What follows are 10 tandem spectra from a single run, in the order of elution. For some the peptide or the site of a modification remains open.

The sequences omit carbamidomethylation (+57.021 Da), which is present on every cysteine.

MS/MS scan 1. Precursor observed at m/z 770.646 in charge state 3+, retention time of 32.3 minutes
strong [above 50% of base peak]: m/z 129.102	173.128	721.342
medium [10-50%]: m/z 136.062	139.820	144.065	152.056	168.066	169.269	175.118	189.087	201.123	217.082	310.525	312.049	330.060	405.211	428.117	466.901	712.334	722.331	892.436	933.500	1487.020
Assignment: DTPPQGEESHS(+79.97)GDGSTLETER picked at isotope +1 (very weak); DTPPQGEES(+79.97)HSGDGSTLETER picked at isotope +1 (very weak)
Localization is not certain.
Neutral mass: 2308.916 Da (M+1 peak)
Assignments, taking the likeliest candidate: 175.118 (y1+) | 189.087 (a2+) | 217.082 (b2+) | 405.211 (y3+) | 892.436 (y8+)

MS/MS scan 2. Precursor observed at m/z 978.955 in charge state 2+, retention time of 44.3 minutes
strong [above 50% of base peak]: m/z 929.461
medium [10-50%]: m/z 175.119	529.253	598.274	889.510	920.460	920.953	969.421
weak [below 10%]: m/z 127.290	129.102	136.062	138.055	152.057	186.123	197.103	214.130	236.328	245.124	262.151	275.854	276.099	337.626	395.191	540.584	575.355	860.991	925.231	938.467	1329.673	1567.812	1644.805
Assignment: GRWES(+79.97)QQDVSQTLVSR picked at isotope +1 (strong)
Calculated mass: 1954.8898 Da; Matched intensity: 70%; Bonds covered: 6 of 15; Neutral mass: 1955.895 Da (M+1 peak); Residues whose order the peaks leave open: G1-R2, W3-E4, S5-D8, V9-Q11, T12-V14
Assignments: 175.119 (y1+) | 197.103 (b2-NH3+) | 214.130 (b2+) | 245.124 (y2-NH3+) | 262.151 (y2+) | 529.253 (b4+) | 575.355 (y5+) | 598.274 (b5-H3PO4+) | 889.510 (y8+) | 929.461 (precursor-H3PO4++) | 969.421 (b8-H3PO4+) | 1329.673 (y12-H3PO4+) | 1644.805 (y14-H3PO4+)

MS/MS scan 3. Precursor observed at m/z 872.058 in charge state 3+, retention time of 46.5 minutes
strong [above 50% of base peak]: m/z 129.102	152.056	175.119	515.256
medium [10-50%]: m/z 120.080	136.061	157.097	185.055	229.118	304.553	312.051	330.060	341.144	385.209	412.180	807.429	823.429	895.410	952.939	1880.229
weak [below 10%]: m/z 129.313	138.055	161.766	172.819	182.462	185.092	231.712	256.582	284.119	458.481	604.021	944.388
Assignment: GVLDLNNPGEQPEEES(+79.97)PGRPQDR picked at isotope +1 (strong)
Calculated mass: 2612.1504 Da; Matched intensity: 57%; Bonds covered: 6 of 22; Neutral mass: 2613.152 Da (M+1 peak); Residues whose order the peaks leave open: G1-V2, L3-D4, L5-N7, G9-R19, P20-D22
Assignments: 129.102 (a2+) | 157.097 (b2+) | 175.119 (y1+) | 229.118 (int. LD) | 341.144 (int. PQD) | 385.209 (b4+) | 412.180 (int. PGEQ) | 515.256 (y4+) | 807.429 (y7-H2O+) | 823.429 (b8+) | 895.410 (y16-H3PO4++) | 944.388 (y16++)

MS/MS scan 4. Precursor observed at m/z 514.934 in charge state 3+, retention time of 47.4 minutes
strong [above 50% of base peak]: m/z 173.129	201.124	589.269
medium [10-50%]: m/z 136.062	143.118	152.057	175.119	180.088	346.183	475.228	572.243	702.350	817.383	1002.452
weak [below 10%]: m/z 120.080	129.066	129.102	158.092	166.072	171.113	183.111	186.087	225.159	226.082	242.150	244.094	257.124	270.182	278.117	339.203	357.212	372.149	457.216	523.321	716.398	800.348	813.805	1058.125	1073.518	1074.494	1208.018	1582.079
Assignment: SLVGIAGQDLNEGNR (very strong)
Calculated mass: 1541.7798 Da; Matched intensity: 78%; Bonds covered: 10 of 14; Neutral mass: 1541.780 Da; Residues whose order the peaks leave open: S1-L2, V3-G4, G7-Q8, G13-N14
Assignments: 129.066 (int. AG) | 143.118 (int. GI-CO) | 158.092 (y1-NH3+) | 171.113 (int. GI) | 173.129 (a2+) | 175.119 (y1+) | 183.111 (b2-H2O+) | 186.087 (int. GQ) | 201.124 (b2+) | 242.150 (int. GIA) | 244.094 (int. QD) | 257.124 (int. AGQ) | 270.182 (int. LVG) | 339.203 (b4-H2O+) | 346.183 (y3+) | 357.212 (b4+) | 372.149 (int. AGQD) | 457.216 (y4-H2O+) | 475.228 (y4+) | 523.321 (b6-H2O+) | 572.243 (y5-NH3+) | 589.269 (y5+) | 702.350 (y6+) | 800.348 (y7-NH3+) | 817.383 (y7+) | 1002.452 (y9+) | 1073.518 (y10+)

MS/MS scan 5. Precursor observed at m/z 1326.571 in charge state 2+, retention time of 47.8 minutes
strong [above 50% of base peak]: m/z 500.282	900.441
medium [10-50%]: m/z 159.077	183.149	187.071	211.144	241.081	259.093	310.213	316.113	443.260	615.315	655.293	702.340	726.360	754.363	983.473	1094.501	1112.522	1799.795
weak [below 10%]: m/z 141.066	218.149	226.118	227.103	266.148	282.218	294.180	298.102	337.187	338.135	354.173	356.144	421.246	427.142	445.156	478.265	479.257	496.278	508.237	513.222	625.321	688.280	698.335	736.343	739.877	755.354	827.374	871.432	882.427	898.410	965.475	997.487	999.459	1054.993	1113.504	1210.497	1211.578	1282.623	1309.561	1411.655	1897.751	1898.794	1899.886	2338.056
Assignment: GEEEPLVGSEDEAVET(+79.97)PTSDGPQAK picked at isotope +1 (very strong)
Calculated mass: 2650.1171 Da; Matched intensity: 81%; Bonds covered: 14 of 24; Neutral mass: 2651.127 Da (M+1 peak); Residues whose order the peaks leave open: G1-E2, P5-L6, G8-S9, E10-A13, E15-T16, P17-T18, P22-Q23, A24-K25
Assignments: 159.077 (a2+) | 183.149 (int. PL-CO) | 187.071 (b2+) | 211.144 (int. PL) | 218.149 (y2+) | 226.118 (int. PQ) | 227.103 (int. EP) | 241.081 (int. EE-H2O) | 259.093 (int. EE) | 298.102 (b3-H2O+) | 310.213 (int. PLV) | 316.113 (b3+) | 338.135 (int. EEP-H2O) | 356.144 (int. EEP) | 427.142 (b4-H2O+) | 443.260 (y4+) | 445.156 (b4+) | 500.282 (y5+) | 615.315 (y6+) | 655.293 (b6+) | 702.340 (y7+) | 736.343 (b7-H2O+) | 754.363 (b7+) | 882.427 (y9-H2O+) | 898.410 (b9+) | 900.441 (y9+) | 983.473 (y10-H3PO4+) | 1054.993 (y21-H3PO4++) | 1112.522 (y11-H3PO4+) | 1210.497 (y11+) | 1211.578 (y12-H3PO4+) | 1282.623 (y13-H3PO4+) | 1309.561 (y12+) | 1411.655 (y14-H3PO4+) | 1799.795 (y18-H3PO4+) | 1897.751 (y18+)

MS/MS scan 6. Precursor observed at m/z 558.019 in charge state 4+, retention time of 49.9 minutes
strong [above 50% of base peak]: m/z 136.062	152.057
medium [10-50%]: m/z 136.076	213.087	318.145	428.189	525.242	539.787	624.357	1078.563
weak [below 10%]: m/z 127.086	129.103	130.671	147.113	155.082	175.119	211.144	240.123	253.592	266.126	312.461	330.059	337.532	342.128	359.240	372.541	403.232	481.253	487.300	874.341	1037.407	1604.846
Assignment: DRSS(+79.97)PPPGYIPDELHQIAR picked at isotope +1 (moderate); DRS(+79.97)SPPPGYIPDELHQIAR picked at isotope +1 (very weak)
Localization is not certain.
Neutral mass: 2228.047 Da (M+1 peak)
Assignments, taking the likeliest candidate: 127.086 (int. PG-CO) | 136.076 (immonium Y) | 155.082 (int. PG) | 175.119 (y1+) | 211.144 (int. IP) | 213.087 (int. PD) | 266.126 (int. HQ) | 318.145 (int. PGY) | 342.128 (int. PDE) | 359.240 (y3+) | 428.189 (b4-H3PO4+) | 487.300 (y4+) | 525.242 (b5-H3PO4+) | 539.787 (y9++) | 624.357 (y5+) | 874.341 (b8+) | 1037.407 (b9+) | 1078.563 (y9+)

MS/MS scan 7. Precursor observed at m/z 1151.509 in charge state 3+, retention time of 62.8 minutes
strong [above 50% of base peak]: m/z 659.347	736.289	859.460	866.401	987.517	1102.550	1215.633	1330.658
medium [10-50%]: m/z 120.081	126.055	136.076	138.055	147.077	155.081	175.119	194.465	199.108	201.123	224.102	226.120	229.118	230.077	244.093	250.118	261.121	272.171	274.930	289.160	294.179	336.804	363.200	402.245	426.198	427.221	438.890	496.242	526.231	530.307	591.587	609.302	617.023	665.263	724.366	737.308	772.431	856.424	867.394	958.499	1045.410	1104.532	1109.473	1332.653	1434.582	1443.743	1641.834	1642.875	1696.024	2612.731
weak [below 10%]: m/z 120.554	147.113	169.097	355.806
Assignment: VTN(+0.98)GVHQEPNT(+79.97)GS(+79.97)SPGSPTLDIDQSIEQLNR picked at isotope +1 (strong)
Calculated mass: 3450.4978 Da; Matched intensity: 61%; Bonds covered: 16 of 30; Neutral mass: 3451.505 Da (M+1 peak); Residues whose order the peaks leave open: V1-T2, N3-H6, Q7-E8, P9-S17, P18-T19
Assignments: 155.081 (int. PG) | 175.119 (y1+) | 199.108 (int. PT) | 201.123 (b2+) | 229.118 (int. LD) | 244.093 (int. DQ) | 289.160 (y2+) | 402.245 (y3+) | 427.221 (int. PTLD) | 530.307 (y4+) | 609.302 (b6+) | 659.347 (y5+) | 736.289 (b14-H3PO4++) | 772.431 (y6+) | 856.424 (y15-NH3++) | 859.460 (y7+) | 866.401 (b8+) | 987.517 (y8+) | 1102.550 (y9+) | 1215.633 (y10+) | 1330.658 (y11+) | 1443.743 (y12+) | 1641.834 (y14+)

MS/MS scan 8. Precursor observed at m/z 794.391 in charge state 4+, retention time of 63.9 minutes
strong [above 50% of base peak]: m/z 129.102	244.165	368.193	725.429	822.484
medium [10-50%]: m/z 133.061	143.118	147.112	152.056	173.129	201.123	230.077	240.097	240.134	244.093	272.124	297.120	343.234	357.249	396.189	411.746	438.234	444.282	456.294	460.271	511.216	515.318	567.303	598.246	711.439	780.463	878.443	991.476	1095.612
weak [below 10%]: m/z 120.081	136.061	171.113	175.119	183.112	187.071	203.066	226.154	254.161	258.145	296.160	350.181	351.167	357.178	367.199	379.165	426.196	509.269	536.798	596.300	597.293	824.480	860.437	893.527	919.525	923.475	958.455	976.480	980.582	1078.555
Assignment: LSGINEIPRPFS(+79.97)PPVTSNTS(+79.97)PPPTAPLAR picked at isotope +1 (very weak); LSGINEIPRPFS(+79.97)PPVTS(+79.97)NTSPPPTAPLAR picked at isotope +1 (very weak); LSGINEIPRPFS(+79.97)PPVT(+79.97)SNTSPPPTAPLAR picked at isotope +1 (very weak); LSGINEIPRPFS(+79.97)PPVTSNT(+79.97)SPPPTAPLAR picked at isotope +1 (very weak)
Localization is not certain.
Neutral mass: 3173.535 Da (M+1 peak)
Assignments, taking the likeliest candidate: 120.081 (immonium F) | 173.129 (a2+) | 175.119 (y1+) | 183.112 (b2-H2O+) | 201.123 (b2+) | 240.134 (b3-H2O+) | 258.145 (b3+) | 296.160 (int. PPT) | 357.178 (int. INE) | 367.199 (int. PPTA) | 411.746 (y8++) | 456.294 (y4+) | 460.271 (y9++) | 596.300 (b6-H2O+) | 597.293 (b6-NH3+) | 725.429 (y7+) | 822.484 (y8+)

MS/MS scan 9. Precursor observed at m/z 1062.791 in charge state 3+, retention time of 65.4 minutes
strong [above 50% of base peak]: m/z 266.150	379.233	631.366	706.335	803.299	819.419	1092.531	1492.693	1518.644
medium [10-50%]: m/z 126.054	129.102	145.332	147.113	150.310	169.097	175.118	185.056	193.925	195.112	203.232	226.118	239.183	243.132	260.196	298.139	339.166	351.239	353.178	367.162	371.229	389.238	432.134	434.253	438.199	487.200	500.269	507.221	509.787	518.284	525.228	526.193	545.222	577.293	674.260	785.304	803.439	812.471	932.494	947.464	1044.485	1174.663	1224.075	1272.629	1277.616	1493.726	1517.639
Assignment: ASSDLS(+79.97)IAS(+79.97)SEEDKLSQNACILESVSER picked at isotope +1 (very weak); ASSDLS(+79.97)IASS(+79.97)EEDKLSQNACILESVSER picked at isotope +1 (very weak); ASS(+79.97)DLSIAS(+79.97)SEEDKLSQNACILESVSER picked at isotope +1 (very weak); ASS(+79.97)DLSIASS(+79.97)EEDKLSQNACILESVSER picked at isotope +1 (very weak)
Localization is not certain.
Neutral mass: 3185.351 Da (M+1 peak)
Assignments, taking the likeliest candidate: 175.118 (y1+) | 577.293 (y5+) | 706.335 (y6+) | 819.419 (y7+) | 932.494 (y8+) | 1092.531 (y9+) | 1224.075 (y22-H3PO4++) | 1277.616 (y11+) | 1492.693 (y13+)

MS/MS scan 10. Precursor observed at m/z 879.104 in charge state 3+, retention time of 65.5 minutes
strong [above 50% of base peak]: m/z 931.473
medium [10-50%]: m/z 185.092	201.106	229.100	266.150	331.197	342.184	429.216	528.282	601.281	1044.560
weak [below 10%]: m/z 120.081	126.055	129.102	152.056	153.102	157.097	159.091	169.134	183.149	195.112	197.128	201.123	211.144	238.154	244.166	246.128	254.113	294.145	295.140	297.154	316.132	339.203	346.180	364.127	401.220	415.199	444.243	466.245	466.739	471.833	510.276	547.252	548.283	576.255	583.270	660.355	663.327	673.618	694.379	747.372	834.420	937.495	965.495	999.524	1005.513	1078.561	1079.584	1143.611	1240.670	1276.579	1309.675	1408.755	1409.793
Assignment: VSPMLPSSSLEVS(+79.97)PVLPSSSLESPK picked at isotope +1 (strong)
Calculated mass: 2633.2911 Da; Matched intensity: 74%; Bonds covered: 11 of 24; Neutral mass: 2634.290 Da (M+1 peak); Residues whose order the peaks leave open: V1-M4, P6-L10, E11-S13, S20-E22, P24-K25
Assignments: 129.102 (y1-H2O+) | 157.097 (y3-H2O++) | 169.134 (int. PV-CO) | 183.149 (int. LP-CO) | 185.092 (int. SP) | 197.128 (int. PV) | 201.106 (int. PM-CO) | 201.123 (int. SL) | 211.144 (int. LP) | 229.100 (int. PM) | 244.166 (y2+) | 266.150 (b3-H2O+) | 316.132 (int. SPM) | 331.197 (y3+) | 342.184 (int. PML) | 364.127 (int. VS(+79.97)P) | 415.199 (b4+) | 429.216 (int. SPML) | 466.245 (y9++) | 510.276 (b5-H2O+) | 528.282 (b5+) | 601.281 (int. PSSSLE) | 660.355 (y6+) | 834.420 (y8+) | 931.473 (y9+) | 999.524 (b10+) | 1044.560 (y10+) | 1143.611 (y11+) | 1240.670 (y12+) | 1309.675 (y13-H3PO4+) | 1408.755 (y14-H3PO4+)

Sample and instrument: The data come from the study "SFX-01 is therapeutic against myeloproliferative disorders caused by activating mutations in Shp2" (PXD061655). The sample originates from Mus musculus. Experimental condition: material: CD11b+ myeloid bone marrow cells; genotype: Ptpn11 D61G heterozygous; time: 2 h; medium: serum-free medium; extract: TiO2-enriched phosphopeptides. Digestion enzyme: trypsin. The mass spectrometer used for acquisition was Q Exactive.